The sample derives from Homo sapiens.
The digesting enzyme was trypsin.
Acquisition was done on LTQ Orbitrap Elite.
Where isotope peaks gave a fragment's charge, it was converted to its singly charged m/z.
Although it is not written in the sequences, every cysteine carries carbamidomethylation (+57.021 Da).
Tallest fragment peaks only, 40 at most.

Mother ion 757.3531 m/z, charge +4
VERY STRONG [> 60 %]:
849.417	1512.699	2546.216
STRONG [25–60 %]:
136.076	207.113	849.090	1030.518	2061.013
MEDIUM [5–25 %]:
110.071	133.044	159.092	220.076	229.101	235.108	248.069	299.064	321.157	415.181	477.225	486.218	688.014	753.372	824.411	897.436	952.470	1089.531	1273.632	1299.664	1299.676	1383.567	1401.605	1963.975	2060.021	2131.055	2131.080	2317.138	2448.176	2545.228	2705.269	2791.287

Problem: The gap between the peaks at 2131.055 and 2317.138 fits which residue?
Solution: The spacing comes out at 186.083. That corresponds to tryptophan (W), residue mass 186.079.

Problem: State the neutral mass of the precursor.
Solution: The value is 3025.383 Da, the product of (m/z − 1.00728) and 4.

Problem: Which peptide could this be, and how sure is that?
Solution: AYSCPMWAPHSYLYPLHQAYLAACR, probability 99%

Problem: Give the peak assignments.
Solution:
immonium H	110.071
immonium C(cam)	133.044
immonium Y	136.076
immonium W	159.092
a2+	207.113
internal SC-CO	220.076
internal PM	229.101
b2+	235.108
internal SC	248.069
internal PMW	415.181
y4+	477.225
internal PMWA	486.218
y6+	753.372
y7+	824.411
y21+++	849.090
y21+++ iso1	849.417
y8+	952.470
y17++	1030.518
y9+	1089.531
y11+	1299.664
y17+	2060.021
y18+	2131.055
y19+	2317.138
y20+	2448.176
y21+	2545.228
y22+	2705.269